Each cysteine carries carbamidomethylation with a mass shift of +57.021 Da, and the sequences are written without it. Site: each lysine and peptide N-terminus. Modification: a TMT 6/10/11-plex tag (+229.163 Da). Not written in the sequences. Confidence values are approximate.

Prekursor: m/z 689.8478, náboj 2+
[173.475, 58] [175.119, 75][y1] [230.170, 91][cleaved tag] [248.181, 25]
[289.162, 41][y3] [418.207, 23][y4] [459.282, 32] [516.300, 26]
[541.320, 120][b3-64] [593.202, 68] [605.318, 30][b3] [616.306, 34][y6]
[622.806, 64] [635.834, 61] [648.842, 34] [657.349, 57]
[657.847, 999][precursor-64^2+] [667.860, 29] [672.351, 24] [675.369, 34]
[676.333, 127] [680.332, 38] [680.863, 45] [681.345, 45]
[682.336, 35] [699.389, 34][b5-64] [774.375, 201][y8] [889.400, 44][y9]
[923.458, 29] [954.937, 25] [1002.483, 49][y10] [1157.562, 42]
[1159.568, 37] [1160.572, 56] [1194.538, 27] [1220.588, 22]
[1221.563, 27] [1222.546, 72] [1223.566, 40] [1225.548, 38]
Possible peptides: {"M(ox)LDGTPTEGGR": "very strong, 99%"}
Mods: oxidation on M1
Calculated mass: 1377.6761 Da
Precursor mass error: +3.6 ppm
Explained intensity: 59%
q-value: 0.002
Protein: Peptidase M11 gametolysin domain-containing protein (CHLRE_09g396772v5, A0A2K3DEM9)
Observed mass: 1377.681 Da
Order not fixed by the main ion series: G4-T5, P6-T7

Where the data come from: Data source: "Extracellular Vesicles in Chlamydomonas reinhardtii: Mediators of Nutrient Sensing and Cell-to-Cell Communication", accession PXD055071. organism=Chlamydomonas reinhardtii. Recorded for this sample: material: extracellular vesicles from culture medium. Digestion enzyme: trypsin. Mass spectrometer: Orbitrap Fusion. Fragmentation method: HCD.